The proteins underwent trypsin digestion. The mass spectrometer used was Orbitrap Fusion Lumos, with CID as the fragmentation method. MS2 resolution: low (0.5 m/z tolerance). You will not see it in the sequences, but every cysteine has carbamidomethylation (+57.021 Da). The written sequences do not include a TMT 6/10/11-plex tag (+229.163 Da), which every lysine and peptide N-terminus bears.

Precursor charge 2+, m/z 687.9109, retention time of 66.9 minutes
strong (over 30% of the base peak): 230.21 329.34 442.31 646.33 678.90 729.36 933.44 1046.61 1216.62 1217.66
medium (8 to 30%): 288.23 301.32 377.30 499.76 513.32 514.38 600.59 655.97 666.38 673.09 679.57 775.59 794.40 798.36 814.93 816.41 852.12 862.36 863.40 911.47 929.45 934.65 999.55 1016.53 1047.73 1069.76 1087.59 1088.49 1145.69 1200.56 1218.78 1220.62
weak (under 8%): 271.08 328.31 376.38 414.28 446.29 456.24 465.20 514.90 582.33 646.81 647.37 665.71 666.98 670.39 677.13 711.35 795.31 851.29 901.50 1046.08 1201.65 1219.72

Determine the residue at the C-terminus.
The residue is arginine (R).

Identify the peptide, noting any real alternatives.
VIASESISAIR
Posterior probability: 99%

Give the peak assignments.
288.23 is y2, 301.32 is a1, 329.34 is b1, 414.28 is a2, 442.31 is b2, 446.29 is y4, 513.32 is b3, 514.38 is b3 iso1, 514.90 is y10-H2O^2+, 582.33 is b4-H2O, 646.33 is y6, 678.90 is parent-H2O^2+, 711.35 is b5-H2O, 729.36 is b5, 798.36 is b6-H2O, 816.41 is b6, 862.36 is y8, 863.40 is y8 iso1, 901.50 is a7, 911.47 is b7-H2O, 929.45 is b7, 933.44 is y9, 1016.53 is b8, 1046.61 is y10, 1047.73 is y10 iso1, 1087.59 is b9, 1200.56 is b10, 1201.65 is b10 iso1